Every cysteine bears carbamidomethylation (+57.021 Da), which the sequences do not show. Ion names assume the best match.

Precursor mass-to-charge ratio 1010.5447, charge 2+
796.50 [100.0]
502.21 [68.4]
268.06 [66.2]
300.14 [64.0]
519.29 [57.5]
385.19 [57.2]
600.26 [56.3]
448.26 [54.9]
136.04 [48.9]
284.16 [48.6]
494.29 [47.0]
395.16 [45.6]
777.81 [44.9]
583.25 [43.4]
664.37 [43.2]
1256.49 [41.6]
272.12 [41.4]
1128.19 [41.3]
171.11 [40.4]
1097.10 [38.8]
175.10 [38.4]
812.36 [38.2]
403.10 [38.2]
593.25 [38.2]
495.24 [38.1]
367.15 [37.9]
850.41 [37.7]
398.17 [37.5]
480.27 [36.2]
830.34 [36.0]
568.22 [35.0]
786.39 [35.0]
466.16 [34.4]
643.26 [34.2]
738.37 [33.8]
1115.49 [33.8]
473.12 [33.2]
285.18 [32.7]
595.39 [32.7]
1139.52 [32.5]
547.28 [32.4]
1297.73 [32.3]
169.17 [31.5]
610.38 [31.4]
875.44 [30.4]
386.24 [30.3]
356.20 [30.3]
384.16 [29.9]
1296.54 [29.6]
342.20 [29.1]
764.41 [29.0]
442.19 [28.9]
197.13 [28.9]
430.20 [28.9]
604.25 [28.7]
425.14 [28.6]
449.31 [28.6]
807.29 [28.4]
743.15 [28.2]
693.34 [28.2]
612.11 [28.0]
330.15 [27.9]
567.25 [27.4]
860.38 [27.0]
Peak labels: 395.16 y3 +TM[+15.9949]K, 494.29 y4 +V, 593.25 y5 +V, 664.37 y6 +A, 860.38 y8 +PV, 448.26 b4, 547.28 b5 +V, 430.20 b4-H2O
Top candidate: YGLNVLASDLNPVAVVTM[+15.9949]K
Confidence: 0.90
Other contenders: n/a
Chemical formula: C90H150N22O28S; Calculated mass: 2019.0711 Da; Precursor mass error: +1.9 ppm; Explained intensity: 13%; Cleavages seen: 7 of 18; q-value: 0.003; Observed mass: 2019.075 Da

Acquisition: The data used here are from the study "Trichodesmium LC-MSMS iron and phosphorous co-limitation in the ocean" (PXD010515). This sample is of Trichodesmium erythraeum IMS101 origin. Experimental condition: strain: IMS101. Protease for the digest: trypsin. What were the spectra measured on? Orbitrap Fusion. Expect fragment mass errors of up to 0.5 m/z.